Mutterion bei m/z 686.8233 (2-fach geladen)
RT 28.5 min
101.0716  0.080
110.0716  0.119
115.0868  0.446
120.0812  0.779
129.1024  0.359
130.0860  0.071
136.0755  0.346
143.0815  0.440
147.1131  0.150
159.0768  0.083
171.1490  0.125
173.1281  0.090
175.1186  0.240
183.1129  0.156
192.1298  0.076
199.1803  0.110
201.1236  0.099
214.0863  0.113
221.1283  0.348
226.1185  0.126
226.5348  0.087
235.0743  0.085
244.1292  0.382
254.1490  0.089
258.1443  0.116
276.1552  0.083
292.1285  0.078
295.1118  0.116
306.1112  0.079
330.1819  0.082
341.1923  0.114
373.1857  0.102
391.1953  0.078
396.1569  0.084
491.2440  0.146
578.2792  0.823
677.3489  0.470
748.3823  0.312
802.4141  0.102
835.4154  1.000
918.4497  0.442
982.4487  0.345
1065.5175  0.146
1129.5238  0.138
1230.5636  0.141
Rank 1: [Carbamyl]-VTFM[Oxidation]SAVSSQEK
Chance of being right: 85%
Matched intensity: 76%
Bonds covered: 10 of 11
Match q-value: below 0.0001
From protein: Leucyl-cystinyl aminopeptidase (Lnpep, Q8C129)
Species: Mus musculus
Observed mass: 1371.632 Da
Order not fixed by the main ion series: S9-Q10
Peaks accounted for: y1 +K 147.1131; y2 +E 276.1552; y4 +SQ 491.2440; y5 +S 578.2792; y6 +V 677.3489; y7 +A 748.3823; y8 +S 835.4154; y9 +M[Oxidation] 982.4487; y10 +F 1129.5238; y11 +T 1230.5636; b1 +[Carbamyl]-V 143.0815; b2 +T 244.1292; b3 +F 391.1953; y1-H2O 129.1024; y1-NH3 130.0860; y2-H2O 258.1443; y9-CH4SO 918.4497; y10-CH4SO 1065.5175; b2-H2O 226.1185; b3-H2O 373.1857; a1 115.0868; int SA 159.0768; int M[Oxidation]S 235.0743; int FM[Oxidation] 295.1118; int M[Oxidation]SA 306.1112; int TFM[Oxidation] 396.1569; imm(Q) 101.0716; imm(F) 120.0812

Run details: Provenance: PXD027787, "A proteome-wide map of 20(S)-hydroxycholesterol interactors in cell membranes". The sample was taken from Mus musculus. Sample conditions: strain: NIH3T3; material: cell lysate; extract: biotinylated 20(S)-hydroxycholesterol probe pulldown. Protease used: trypsin. The fragmentation method was HCD.